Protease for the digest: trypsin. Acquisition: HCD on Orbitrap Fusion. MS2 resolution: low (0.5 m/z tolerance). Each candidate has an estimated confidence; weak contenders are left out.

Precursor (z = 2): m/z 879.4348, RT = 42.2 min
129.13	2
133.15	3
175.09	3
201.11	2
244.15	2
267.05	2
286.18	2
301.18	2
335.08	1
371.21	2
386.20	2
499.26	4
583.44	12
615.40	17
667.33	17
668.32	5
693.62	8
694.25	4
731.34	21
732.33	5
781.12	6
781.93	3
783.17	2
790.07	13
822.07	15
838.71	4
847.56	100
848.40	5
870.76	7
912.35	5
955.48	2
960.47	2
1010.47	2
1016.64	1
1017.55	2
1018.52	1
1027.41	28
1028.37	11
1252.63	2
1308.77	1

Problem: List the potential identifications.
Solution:
#1 DQGIDLRNDPLAM[Oxidation]QR	firm, 99%

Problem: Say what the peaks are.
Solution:
175.09,y_1
301.18,b_3
615.40,y_10^2
731.34,y_6
732.33,y_6 M+1
822.07,y_14^2
912.35,b_8
1027.41,b_9
1028.37,b_9 M+1

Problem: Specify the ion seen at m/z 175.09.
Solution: m/z 175.09 is labelled y_1, which refers to the last residue (R), charge 1+.

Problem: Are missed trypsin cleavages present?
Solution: Cleavage was missed after R7, for a total of 1.